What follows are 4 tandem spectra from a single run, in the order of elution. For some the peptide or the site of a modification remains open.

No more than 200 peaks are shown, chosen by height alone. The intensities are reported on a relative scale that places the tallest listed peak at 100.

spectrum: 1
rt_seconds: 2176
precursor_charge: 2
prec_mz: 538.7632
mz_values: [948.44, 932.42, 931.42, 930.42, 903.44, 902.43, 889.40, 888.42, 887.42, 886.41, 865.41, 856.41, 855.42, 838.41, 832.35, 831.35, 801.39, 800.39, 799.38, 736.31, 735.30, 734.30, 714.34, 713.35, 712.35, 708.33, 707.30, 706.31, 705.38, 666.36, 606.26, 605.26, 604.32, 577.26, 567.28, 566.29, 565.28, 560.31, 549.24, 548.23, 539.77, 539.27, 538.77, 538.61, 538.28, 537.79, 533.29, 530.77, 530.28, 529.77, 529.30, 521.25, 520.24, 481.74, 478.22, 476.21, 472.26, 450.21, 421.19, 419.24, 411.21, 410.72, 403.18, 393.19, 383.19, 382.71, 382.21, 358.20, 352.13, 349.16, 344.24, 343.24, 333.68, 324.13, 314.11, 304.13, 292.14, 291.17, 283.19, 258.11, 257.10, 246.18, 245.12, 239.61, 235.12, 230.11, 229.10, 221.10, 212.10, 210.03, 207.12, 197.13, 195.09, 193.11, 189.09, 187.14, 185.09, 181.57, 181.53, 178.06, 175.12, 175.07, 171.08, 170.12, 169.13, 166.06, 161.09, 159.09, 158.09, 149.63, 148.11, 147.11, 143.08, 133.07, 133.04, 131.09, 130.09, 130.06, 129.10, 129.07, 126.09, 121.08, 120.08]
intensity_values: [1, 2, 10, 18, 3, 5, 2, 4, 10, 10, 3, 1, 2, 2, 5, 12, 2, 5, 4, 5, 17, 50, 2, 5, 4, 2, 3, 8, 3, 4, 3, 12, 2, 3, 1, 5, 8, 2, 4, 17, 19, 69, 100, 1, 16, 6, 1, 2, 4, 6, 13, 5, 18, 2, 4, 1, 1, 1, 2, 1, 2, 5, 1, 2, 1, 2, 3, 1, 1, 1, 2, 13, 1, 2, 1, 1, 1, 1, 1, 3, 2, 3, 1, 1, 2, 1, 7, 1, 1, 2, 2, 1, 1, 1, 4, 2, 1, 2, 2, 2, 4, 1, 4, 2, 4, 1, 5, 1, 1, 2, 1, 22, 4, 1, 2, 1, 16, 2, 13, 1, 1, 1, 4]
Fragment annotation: y1-H2O = 129.10 | y1-NH3 = 130.09 | y1-NH3 M+1 = 131.09 | y1 = 147.11 | y1 M+1 = 148.11 | internal-PV-CO = 169.13 | internal-HG = 195.09 | internal-PV = 197.13 | a2 = 229.10 | a2 M+1 = 230.11 | internal-PH = 235.12 | y2 = 246.18 | b2 = 257.10 | internal-GPH = 292.14 | b3 = 314.11 | internal-HGE = 324.13 | y6^2 = 333.68 | y3 = 343.24 | y7^2 = 382.21 | y7^2 M+1 = 382.71 | y8^2 = 410.72 | internal-PHGE = 421.19 | a5 = 520.24 | a5 M+1 = 521.25 | y5 = 529.30 | parent^2 = 538.77 | parent^2 M+1 = 539.27 | parent^2 M+2 = 539.77 | b5 = 548.23 | b5 M+1 = 549.24 | a6 = 577.26 | b6 = 605.26 | b6 M+1 = 606.26 | y6 = 666.36 | b7 = 734.30 | b7 M+1 = 735.30 | b7 M+2 = 736.31 | b8 = 831.35 | a9 = 902.43 | b9 = 930.42 | b9 M+1 = 931.42 | b9 M+2 = 932.42
Proposed sequence: C(pyrocam)LGPHGEPVK (likely)

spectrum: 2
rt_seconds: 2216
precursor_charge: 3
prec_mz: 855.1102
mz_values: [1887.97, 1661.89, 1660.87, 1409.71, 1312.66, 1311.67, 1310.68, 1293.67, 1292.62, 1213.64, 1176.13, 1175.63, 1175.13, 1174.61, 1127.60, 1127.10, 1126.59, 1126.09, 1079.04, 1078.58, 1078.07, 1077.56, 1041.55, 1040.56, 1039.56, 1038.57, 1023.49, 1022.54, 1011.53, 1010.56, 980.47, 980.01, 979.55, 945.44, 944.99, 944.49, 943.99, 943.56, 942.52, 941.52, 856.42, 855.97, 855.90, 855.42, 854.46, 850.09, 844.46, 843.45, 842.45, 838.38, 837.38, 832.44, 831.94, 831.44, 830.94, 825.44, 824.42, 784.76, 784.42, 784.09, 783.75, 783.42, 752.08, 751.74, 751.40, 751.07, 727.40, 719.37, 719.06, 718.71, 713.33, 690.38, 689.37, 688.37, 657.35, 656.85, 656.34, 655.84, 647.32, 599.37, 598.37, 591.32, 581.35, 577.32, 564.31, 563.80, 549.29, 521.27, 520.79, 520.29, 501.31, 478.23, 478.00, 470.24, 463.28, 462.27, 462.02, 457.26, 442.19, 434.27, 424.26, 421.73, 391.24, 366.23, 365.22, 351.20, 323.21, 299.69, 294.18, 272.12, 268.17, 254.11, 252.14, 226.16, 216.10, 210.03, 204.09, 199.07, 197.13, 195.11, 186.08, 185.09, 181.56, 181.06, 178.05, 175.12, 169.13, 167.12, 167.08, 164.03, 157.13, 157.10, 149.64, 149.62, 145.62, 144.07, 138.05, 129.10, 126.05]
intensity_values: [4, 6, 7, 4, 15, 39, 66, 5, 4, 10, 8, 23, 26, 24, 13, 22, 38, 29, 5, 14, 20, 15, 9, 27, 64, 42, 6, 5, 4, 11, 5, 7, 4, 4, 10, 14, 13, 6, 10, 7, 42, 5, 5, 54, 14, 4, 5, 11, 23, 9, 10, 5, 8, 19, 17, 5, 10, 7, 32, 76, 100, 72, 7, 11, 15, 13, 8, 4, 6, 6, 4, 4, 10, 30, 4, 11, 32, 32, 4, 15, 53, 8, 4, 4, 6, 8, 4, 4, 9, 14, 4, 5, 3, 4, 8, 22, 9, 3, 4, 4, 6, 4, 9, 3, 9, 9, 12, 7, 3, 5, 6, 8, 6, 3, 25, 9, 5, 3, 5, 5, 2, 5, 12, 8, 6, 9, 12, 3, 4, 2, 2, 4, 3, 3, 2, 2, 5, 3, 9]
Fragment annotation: internal-PS-CO = 157.10 | internal-PS-H2O = 167.08 | internal-PP-CO = 167.12 | internal-PV-CO = 169.13 | y1 = 175.12 | internal-PS = 185.09 | internal-PP = 195.11 | internal-PV = 197.13 | b2-NH3 = 199.07 | b2 = 216.10 | internal-PGP = 252.14 | internal-PSS-H2O = 254.11 | internal-PVA = 268.17 | internal-PSS = 272.12 | internal-PPV = 294.18 | y5^2 = 299.69 | internal-PGPV = 351.20 | internal-PPVA = 365.22 | internal-PPVA M+1 = 366.23 | internal-PPPV = 391.24 | internal-PPTK = 424.26 | internal-PPPVA = 462.27 | internal-PPPVA M+1 = 463.28 | internal-PEPGP = 478.23 | y4 = 501.31 | y9^2 = 520.29 | y9^2 M+1 = 520.79 | y10^2 = 563.80 | y10^2 M+1 = 564.31 | y5-NH3 = 581.35 | y5 = 598.37 | y5 M+1 = 599.37 | y12-NH3^2 = 647.32 | y12^2 = 655.84 | y12^2 M+1 = 656.34 | y12^2 M+2 = 656.85 | y12^2 M+3 = 657.35 | y6 = 727.40 | y22^3 = 751.07 | y22^3 M+1 = 751.40 | y22^3 M+2 = 751.74 | y22^3 M+3 = 752.08 | y23^3 = 783.42 | y23^3 M+1 = 783.75 | y23^3 M+2 = 784.09 | y23^3 M+3 = 784.42 | y16^2 = 830.94 | y16^2 M+1 = 831.44 | y16^2 M+2 = 831.94 | y16^2 M+3 = 832.44 | y8 = 942.52 | y18^2 = 943.99 | y18^2 M+1 = 944.49 | y18^2 M+2 = 944.99 | y9-NH3 = 1022.54 | y9 = 1039.56 | y9 M+1 = 1040.56 | y21^2 = 1077.56 | y21^2 M+1 = 1078.07 | y21^2 M+2 = 1078.58 | y22^2 = 1126.09 | y22^2 M+1 = 1126.59 | y22^2 M+2 = 1127.10 | y22^2 M+3 = 1127.60 | y23^2 = 1174.61 | y11 = 1213.64 | y12-NH3 = 1293.67 | y12 = 1310.68 | y12 M+1 = 1311.67 | y16 = 1660.87 | y16 M+1 = 1661.89
Proposed sequence: SQPPPVAPEPGPVPSSPSQEPPTKR (confident)

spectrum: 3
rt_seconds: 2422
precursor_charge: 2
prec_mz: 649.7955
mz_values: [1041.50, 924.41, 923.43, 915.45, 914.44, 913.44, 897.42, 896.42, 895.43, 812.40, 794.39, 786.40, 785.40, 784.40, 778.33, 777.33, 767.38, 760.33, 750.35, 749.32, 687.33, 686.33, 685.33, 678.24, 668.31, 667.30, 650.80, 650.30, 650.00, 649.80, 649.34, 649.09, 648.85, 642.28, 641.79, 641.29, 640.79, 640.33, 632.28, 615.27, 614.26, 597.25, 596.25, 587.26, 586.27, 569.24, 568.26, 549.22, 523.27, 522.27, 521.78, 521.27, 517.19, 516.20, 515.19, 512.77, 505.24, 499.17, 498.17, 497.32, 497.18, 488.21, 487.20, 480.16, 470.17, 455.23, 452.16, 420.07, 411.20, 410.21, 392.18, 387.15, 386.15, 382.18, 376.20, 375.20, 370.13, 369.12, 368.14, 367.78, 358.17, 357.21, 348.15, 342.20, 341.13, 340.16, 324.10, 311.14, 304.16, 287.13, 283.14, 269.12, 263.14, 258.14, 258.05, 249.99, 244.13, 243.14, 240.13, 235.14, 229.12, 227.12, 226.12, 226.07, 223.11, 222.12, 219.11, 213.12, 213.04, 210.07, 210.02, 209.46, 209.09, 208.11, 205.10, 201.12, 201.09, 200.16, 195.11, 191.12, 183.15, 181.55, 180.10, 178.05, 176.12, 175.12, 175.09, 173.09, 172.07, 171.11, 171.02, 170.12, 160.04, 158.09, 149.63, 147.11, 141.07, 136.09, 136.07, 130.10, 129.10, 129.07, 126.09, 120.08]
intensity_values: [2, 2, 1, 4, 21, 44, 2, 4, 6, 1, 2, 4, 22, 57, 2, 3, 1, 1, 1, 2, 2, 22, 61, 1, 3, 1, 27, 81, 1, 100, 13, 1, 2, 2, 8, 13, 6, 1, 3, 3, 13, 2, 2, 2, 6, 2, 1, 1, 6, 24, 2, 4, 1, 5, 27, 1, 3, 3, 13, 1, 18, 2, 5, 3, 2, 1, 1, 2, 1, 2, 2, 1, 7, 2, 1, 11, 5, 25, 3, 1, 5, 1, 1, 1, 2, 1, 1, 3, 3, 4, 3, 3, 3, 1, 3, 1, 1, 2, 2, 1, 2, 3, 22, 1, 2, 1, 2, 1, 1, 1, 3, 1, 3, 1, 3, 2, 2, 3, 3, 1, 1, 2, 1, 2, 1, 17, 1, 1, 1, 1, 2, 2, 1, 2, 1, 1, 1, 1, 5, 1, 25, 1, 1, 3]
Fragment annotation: F immonium = 120.08 | Y immonium = 136.07 | y1-NH3 = 158.09 | internal-AE-CO = 173.09 | y1 = 175.12 | y1 M+1 = 176.12 | internal-FA-CO = 191.12 | internal-AE = 201.09 | internal-FA = 219.11 | internal-N(-nh3)K = 226.12 | internal-VY-CO = 235.14 | internal-KE-H2O = 240.13 | b2 = 258.05 | internal-KE = 258.14 | internal-VY = 263.14 | internal-YF-CO = 283.14 | y2-NH3 = 287.13 | y2 = 304.16 | internal-YF = 311.14 | internal-FAE = 348.15 | internal-KEV = 357.21 | y3-NH3 = 358.17 | b3-H2O = 368.14 | b3-NH3 = 369.12 | b3-NH3 M+1 = 370.13 | y3 = 375.20 | y3 M+1 = 376.20 | internal-YFA = 382.18 | b3 = 386.15 | b3 M+1 = 387.15 | internal-EVY = 392.18 | internal-VYF = 410.21 | b4-H2O = 497.18 | b4-NH3 = 498.17 | b4-NH3 M+1 = 499.17 | y4-NH3 = 505.24 | y8-NH3^2 = 512.77 | b4 = 515.19 | b4 M+1 = 516.20 | y8^2 = 521.27 | y8^2 M+1 = 521.78 | y4 = 522.27 | y4 M+1 = 523.27 | a5 = 586.27 | b5-H2O = 596.25 | b5 = 614.26 | b5 M+1 = 615.27 | parent-H2O^2 = 640.79 | parent-NH3^2 = 641.29 | parent-NH3^2 M+1 = 641.79 | parent^2 = 649.80 | parent^2 M+1 = 650.30 | parent^2 M+2 = 650.80 | y5-NH3 = 668.31 | y5 = 685.33 | y5 M+1 = 686.33 | y5 M+2 = 687.33 | a6 = 749.32 | b6 = 777.33 | b6 M+1 = 778.33 | y6 = 784.40 | y6 M+1 = 785.40 | y6 M+2 = 786.40 | y7-H2O = 895.43 | y7-NH3 = 896.42 | y7-NH3 M+1 = 897.42 | y7 = 913.44 | y7 M+1 = 914.44 | y7 M+2 = 915.45
Proposed sequence: C(cam)N(-nh3)KEVYFAER (probable)

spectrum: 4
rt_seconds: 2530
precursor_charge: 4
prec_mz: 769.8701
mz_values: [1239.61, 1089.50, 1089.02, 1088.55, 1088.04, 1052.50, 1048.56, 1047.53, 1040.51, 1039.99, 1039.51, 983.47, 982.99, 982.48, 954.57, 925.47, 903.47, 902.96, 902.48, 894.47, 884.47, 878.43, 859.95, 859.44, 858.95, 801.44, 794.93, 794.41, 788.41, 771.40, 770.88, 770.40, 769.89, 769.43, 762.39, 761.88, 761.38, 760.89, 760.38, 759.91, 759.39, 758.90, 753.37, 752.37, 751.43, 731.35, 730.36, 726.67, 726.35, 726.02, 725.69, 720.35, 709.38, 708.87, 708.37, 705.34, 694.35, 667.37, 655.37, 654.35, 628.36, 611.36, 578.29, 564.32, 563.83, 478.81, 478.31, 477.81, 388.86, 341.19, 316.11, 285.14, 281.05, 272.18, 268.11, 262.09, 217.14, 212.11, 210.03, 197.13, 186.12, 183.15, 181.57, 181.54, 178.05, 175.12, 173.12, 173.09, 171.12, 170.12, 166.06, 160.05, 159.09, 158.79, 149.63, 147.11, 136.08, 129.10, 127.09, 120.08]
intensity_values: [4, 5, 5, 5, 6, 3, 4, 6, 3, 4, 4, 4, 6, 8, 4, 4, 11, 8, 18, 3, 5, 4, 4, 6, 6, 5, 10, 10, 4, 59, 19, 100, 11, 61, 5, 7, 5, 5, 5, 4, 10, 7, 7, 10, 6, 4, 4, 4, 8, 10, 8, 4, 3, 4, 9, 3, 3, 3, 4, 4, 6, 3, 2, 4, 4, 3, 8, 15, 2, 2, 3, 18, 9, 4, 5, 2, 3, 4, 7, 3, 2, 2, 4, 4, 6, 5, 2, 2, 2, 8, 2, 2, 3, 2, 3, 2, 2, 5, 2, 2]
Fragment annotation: b2^2 = 129.10 | W immonium = 159.09 | y1 = 175.12 | y2 = 272.18 | y8^2 = 477.81 | y8^2 M+1 = 478.31 | y8^2 M+2 = 478.81 | y10^2 = 563.83 | y5-NH3 = 611.36 | y11^2 = 628.36 | y12^2 = 708.37 | y14^2 = 794.41 | b7 = 801.44 | y15^2 = 858.95 | b8-H2O = 884.47 | b8 = 902.48 | y8 = 954.57 | y17^2 = 982.48 | y17^2 M+1 = 982.99
Proposed sequence: KKGETWATPNC(cam)SEATC(cam)EGN(deam)NVISLRPR (likely); KKGETWATPNC(cam)SEATC(cam)EGNN(deam)VISLRPR (unlikely)

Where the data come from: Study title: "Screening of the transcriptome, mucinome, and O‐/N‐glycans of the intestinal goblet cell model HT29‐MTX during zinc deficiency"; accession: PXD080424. Species of origin: Homo sapiens. The proteins were cleaved with trypsin. Precursors were fragmented using HCD; instrument: Orbitrap Eclipse.